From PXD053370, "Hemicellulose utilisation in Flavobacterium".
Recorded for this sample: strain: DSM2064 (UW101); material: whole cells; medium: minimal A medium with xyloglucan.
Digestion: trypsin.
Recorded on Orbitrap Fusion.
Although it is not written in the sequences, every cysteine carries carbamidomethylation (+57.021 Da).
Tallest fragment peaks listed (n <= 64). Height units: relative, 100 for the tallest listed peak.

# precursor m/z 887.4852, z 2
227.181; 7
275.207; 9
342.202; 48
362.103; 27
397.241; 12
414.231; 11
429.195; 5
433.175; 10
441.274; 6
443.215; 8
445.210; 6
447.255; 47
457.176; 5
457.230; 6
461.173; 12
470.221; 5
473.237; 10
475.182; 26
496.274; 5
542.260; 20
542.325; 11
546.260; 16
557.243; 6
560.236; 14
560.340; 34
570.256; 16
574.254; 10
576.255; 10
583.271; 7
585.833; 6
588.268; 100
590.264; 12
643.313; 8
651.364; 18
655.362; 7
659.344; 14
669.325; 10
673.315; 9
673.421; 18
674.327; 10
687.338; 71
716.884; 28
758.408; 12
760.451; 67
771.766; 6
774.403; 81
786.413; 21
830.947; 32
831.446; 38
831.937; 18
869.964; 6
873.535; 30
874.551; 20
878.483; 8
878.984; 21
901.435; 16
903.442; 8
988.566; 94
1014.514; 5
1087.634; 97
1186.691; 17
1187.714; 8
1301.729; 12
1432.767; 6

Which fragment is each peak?
* 275.21 = y2 +KK
* 447.26 = y4 +GD
* 560.34 = y5 +I
* 673.42 = y6 +I
* 760.45 = y7 +S
* 873.54 = y8 +I
* 988.57 = y9 +D
* 1087.63 = y10 +V
* 1186.69 = y11 +V
* 1301.73 = y12 +D
* 651.36 = y12^2
* 1432.77 = y13 +M
* 716.88 = y13^2
* 774.40 = y14^2 +D
* 830.95 = y15^2 +L
* 342.20 = b3 +LLD
* 473.24 = b4 +M
* 588.27 = b5 +D
* 687.34 = b6 +V
* 786.41 = b7 +V
* 901.44 = b8 +D
* 1014.51 = b9 +I
* 542.33 = y5-H2O
* 570.26 = b5-H2O
* 669.33 = b6-H2O
* 659.34 = a6
* 758.41 = a7
* 878.48 = p-H2O^2
* 878.98 = p-NH3^2
* 362.10 = internal DMD
* 414.23 = internal IGDK
* 429.20 = internal DVVD
* 445.21 = internal MDVV
* 475.18 = internal LDMD
* 831.45 = y15^2 isotope

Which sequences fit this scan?
#1 LLDMDVVDISIIGDKK, 0.99